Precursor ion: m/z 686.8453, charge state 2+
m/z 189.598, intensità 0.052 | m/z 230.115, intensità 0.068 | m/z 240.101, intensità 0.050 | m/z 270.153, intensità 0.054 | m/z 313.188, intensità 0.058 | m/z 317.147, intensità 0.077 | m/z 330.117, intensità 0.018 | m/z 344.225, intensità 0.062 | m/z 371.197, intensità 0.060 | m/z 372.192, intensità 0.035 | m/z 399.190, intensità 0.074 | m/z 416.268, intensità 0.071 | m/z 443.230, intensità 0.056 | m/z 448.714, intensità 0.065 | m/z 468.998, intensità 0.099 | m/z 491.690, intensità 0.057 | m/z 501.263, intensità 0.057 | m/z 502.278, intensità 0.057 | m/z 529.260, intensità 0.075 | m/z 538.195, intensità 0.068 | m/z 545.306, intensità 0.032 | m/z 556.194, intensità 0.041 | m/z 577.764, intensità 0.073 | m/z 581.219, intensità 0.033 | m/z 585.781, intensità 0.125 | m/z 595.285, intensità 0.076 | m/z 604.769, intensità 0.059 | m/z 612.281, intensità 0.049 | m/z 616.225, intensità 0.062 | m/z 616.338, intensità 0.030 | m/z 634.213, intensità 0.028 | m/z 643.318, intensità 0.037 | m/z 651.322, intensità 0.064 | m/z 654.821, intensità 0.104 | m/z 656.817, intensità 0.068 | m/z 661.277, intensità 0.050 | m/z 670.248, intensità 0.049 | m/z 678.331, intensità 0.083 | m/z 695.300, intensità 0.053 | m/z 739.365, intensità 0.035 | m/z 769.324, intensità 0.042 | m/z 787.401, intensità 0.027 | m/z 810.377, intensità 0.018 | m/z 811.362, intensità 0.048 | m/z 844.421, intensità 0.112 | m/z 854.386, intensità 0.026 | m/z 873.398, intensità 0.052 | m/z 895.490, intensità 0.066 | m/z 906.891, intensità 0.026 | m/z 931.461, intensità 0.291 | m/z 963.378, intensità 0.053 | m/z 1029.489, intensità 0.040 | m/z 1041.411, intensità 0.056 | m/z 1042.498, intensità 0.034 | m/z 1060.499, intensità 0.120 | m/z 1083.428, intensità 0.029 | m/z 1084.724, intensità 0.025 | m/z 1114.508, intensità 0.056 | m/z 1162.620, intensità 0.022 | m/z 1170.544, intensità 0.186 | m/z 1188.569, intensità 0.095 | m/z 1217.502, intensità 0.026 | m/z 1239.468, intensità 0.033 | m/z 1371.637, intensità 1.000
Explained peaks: 416.27 = y4; 545.31 = y5 +E; 616.34 = y6 +A; 787.40 = y8 +GN; 844.42 = y9 +G; 931.46 = y10 +S; 1060.50 = y11 +E; 1188.57 = y12 +Q; 651.32 = y13(2+) +L; 313.19 = b3 +ALQ; 529.26 = b5 +ES; 1042.50 = y11-H2O; 1170.54 = y12-H2O; 585.78 = y12-H2O(2+); 810.38 = b9-H2O; 811.36 = b9-NH3; 501.26 = a5; 678.33 = prec-NH3(2+)
Rank 1: ALQESGGNAEAAVR, 0.99
Modifications: none | Calculated monoisotopic mass: 1371.6743 Da | Intensity explained: 31% | Cleavages seen: 9 of 13 | Protein match: Uncharacterized protein (CHLRE_18g749797v5, A0A2K3CNK3) | Location: 1543-1556 | Protein's organism: Chlamydomonas reinhardtii | Residues the ladder does not order: G7-N8, A11-R14

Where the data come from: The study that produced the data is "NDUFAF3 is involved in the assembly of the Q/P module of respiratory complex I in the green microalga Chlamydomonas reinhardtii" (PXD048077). The analysed material came from Chlamydomonas reinhardtii. Experimental condition: material: purified mitochondria; extract: immunoprecipitation eluate. The enzyme used for digestion was trypsin. Source instrument: Q Exactive.